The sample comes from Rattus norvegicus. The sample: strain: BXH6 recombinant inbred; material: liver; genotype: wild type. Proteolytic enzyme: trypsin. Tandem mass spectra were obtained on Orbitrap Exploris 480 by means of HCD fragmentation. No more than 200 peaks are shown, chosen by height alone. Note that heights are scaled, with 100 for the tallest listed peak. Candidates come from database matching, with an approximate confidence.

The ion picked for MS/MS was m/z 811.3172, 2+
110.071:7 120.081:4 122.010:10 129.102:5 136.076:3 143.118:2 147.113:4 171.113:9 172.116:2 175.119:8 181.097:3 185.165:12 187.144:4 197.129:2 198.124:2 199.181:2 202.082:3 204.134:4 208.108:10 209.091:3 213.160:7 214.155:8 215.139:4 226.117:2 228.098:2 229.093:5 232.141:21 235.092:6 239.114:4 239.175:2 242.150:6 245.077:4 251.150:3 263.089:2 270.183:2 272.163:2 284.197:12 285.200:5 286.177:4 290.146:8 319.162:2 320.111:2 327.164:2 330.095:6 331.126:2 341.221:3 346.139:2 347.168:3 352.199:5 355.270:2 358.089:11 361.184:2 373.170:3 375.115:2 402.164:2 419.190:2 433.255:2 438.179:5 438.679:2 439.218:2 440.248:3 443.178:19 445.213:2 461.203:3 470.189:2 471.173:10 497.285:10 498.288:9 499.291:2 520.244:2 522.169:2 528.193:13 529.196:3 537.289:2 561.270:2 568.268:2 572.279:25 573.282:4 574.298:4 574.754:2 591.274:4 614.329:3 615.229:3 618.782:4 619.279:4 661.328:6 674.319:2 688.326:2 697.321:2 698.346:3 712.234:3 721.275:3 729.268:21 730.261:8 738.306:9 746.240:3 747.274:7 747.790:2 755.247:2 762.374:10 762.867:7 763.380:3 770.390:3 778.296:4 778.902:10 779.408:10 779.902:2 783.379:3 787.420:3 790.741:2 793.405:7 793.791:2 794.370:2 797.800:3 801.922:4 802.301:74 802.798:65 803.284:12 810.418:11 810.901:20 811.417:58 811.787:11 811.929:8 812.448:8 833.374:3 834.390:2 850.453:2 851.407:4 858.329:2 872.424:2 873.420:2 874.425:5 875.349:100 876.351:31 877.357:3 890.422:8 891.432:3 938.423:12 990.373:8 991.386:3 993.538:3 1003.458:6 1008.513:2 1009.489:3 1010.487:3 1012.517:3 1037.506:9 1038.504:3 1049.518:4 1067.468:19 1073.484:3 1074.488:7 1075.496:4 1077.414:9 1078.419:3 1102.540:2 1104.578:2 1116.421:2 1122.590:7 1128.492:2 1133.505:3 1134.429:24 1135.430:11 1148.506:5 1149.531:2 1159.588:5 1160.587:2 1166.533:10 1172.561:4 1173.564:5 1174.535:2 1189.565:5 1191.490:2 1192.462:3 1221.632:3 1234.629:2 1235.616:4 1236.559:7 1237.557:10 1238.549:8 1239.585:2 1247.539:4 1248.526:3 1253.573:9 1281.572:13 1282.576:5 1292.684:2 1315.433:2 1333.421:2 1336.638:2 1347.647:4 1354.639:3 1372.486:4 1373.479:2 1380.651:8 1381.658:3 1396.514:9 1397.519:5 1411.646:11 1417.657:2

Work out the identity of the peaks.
[(175.119, "y1 +R"), (232.141, "y2 +G"), (347.168, "y3 +D"), (572.279, "y5 +PQ"), (721.275, "y6 +C(+45.99)"), (778.296, "y7 +G"), (875.349, "y8 +P"), (438.179, "y8++"), (990.373, "y9 +D"), (1077.414, "y10 +S"), (1134.429, "y11 +G"), (1396.514, "y13 +C(+45.99)L"), (226.117, "b2 +QP"), (375.115, "b3 +C(+45.99)"), (747.274, "b7"), (858.329, "y8-NH3"), (1116.421, "y11-H2O"), (208.108, "b2-H2O"), (209.091, "b2-NH3"), (358.089, "b3-NH3"), (470.189, "b4-H2O"), (471.173, "b4-NH3"), (528.193, "b5-NH3"), (615.229, "b6-NH3"), (729.268, "b7-H2O"), (730.261, "b7-NH3"), (1372.486, "b13-H2O"), (198.124, "a2"), (802.301, "p-H2O++"), (143.118, "internal LG-CO"), (171.113, "internal LG"), (235.092, "internal C(+45.99)L-CO"), (263.089, "internal C(+45.99)L"), (320.111, "internal C(+45.99)LG"), (373.170, "internal LGSD"), (172.116, "internal LG 13C"), (438.679, "y8++ 13C"), (529.196, "b5-NH3 13C"), (573.282, "y5 13C"), (802.798, "p-H2O++ 13C"), (876.351, "y8 13C"), (877.357, "y8 13C2"), (1078.419, "y10 13C"), (1135.430, "y11 13C"), (1373.479, "b13-H2O 13C"), (1397.519, "y13 13C")]

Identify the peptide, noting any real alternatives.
{"QPC(+45.99)LGSDPGC(+45.99)PQDGR": 0.99}

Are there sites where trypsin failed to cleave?
Missed cleavages: none.

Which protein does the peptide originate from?
Biotinidase (Btd, Q5FVF9), residues 155 to 169.

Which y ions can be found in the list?
y1, y2, y3, y5, y6, y7, y8, y9, y10, y11 and y13.